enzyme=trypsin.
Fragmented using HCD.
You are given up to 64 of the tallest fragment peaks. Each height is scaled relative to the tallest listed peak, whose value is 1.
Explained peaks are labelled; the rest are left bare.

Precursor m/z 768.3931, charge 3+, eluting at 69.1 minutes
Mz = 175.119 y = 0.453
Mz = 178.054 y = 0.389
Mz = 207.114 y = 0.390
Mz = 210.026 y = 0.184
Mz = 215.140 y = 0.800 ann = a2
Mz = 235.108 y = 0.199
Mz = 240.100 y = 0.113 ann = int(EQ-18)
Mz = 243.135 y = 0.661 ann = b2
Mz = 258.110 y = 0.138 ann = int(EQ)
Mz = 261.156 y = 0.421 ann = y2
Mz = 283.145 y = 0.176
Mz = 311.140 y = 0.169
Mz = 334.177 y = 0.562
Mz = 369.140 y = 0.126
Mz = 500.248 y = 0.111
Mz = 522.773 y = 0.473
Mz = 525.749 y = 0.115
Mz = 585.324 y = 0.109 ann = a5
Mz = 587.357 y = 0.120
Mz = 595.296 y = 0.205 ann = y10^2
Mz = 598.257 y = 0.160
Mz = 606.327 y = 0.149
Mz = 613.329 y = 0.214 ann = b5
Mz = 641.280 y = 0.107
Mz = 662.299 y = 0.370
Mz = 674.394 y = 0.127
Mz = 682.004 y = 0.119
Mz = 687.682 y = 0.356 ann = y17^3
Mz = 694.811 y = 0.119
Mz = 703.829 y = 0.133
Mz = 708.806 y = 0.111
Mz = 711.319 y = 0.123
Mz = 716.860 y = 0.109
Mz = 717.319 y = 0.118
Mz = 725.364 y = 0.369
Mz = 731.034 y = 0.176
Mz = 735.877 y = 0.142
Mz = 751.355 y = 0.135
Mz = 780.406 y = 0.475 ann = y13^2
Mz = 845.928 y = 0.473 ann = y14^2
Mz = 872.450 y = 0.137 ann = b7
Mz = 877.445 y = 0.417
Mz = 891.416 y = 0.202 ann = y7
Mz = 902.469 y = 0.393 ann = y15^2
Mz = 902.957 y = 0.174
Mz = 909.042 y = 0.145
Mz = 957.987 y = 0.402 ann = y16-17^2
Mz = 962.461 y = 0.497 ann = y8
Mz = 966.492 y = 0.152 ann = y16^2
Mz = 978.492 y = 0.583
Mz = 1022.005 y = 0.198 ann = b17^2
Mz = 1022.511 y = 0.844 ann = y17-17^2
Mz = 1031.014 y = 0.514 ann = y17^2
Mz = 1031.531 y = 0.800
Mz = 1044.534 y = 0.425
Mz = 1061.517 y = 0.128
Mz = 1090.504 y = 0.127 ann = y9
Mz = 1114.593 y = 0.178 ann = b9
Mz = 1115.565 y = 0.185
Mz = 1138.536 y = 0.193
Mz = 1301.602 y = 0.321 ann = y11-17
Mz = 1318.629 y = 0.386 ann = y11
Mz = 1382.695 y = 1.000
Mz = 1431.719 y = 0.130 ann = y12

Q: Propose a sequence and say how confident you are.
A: LEEQLMKLEVQATDREENK - very strong, 99%